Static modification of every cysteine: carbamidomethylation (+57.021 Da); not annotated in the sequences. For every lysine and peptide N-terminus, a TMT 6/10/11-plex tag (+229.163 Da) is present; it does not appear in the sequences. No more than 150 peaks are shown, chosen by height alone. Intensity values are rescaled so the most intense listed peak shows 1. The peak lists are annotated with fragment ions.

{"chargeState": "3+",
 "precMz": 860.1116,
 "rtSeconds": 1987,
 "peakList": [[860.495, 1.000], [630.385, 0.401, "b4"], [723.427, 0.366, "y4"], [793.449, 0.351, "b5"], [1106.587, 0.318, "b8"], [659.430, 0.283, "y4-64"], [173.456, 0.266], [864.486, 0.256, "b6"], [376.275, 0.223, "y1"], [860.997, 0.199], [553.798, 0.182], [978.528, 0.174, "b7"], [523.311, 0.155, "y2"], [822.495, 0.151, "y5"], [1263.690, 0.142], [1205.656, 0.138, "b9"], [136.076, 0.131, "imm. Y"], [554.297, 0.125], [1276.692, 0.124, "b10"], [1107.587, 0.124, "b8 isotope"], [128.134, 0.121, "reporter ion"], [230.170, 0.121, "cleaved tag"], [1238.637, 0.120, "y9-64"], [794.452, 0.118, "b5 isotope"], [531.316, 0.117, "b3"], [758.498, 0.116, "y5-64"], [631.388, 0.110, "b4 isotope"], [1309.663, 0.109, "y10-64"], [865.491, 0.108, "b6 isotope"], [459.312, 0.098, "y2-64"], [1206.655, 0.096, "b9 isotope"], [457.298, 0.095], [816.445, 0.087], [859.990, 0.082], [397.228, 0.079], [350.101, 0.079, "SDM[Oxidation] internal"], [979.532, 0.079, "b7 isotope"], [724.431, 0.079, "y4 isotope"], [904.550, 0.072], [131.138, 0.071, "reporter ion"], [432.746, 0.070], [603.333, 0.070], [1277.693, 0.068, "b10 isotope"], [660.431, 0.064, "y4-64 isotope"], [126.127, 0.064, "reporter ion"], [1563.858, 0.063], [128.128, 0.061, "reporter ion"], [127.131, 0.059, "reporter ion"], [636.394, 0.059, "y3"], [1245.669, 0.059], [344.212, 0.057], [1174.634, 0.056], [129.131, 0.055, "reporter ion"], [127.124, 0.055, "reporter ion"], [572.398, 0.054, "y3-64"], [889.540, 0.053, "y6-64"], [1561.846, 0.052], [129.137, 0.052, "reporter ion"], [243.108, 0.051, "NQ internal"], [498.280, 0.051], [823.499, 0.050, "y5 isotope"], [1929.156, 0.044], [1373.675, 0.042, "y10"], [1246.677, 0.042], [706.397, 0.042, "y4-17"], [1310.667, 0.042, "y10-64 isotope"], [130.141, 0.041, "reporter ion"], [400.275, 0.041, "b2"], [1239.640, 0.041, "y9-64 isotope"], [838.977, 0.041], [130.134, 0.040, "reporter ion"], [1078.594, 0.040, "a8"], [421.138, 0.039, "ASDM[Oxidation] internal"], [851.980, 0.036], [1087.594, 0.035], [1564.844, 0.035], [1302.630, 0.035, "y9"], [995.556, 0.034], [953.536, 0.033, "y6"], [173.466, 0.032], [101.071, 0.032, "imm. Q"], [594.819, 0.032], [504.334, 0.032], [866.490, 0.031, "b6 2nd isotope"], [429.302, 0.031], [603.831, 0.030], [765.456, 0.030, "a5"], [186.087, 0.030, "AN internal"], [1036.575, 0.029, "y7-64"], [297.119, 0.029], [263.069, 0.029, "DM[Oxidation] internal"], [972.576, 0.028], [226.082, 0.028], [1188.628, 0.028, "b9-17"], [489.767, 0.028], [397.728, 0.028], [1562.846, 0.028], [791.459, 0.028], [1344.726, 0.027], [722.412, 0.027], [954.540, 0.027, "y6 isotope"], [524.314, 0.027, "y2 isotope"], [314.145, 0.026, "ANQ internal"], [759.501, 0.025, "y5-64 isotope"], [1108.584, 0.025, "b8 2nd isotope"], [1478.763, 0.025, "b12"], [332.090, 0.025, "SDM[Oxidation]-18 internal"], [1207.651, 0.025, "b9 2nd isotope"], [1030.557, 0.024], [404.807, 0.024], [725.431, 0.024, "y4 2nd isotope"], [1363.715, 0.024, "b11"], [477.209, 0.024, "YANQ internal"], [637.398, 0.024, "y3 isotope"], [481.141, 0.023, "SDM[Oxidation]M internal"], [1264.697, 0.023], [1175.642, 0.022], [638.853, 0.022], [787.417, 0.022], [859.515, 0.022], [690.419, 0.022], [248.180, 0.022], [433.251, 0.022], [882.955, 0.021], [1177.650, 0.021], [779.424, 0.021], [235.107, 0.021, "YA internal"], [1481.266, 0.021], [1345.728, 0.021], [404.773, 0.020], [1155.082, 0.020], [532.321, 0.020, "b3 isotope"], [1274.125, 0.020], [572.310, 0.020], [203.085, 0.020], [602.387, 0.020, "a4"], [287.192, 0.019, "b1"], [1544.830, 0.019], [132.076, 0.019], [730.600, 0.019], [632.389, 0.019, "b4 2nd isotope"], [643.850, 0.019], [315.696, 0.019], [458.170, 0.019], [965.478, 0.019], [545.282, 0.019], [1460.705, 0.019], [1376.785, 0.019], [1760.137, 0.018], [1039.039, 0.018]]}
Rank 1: GLMVYANQVASDM[Oxidation]MVSLM[Oxidation]K
Estimated confidence: 95%
Molecular formula: C105[13C]8H190N24[15N]2O33S4
Precursor mass error: +1.9 ppm
Share of listed intensity explained: 61%
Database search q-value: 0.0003
Protein match: A-kinase anchor protein 4 (AKAP4, Q5JQC9)
Species: Homo sapiens
Residues whose order the peaks leave open: none

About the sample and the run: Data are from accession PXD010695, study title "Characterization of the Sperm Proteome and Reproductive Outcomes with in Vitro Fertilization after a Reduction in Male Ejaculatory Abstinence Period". The analysed material came from Homo sapiens. Sample conditions: material: sperm from semen; clinical group: normal. Digested with trypsin. The fragmentation method was HCD, and the measurements were made on Orbitrap Fusion.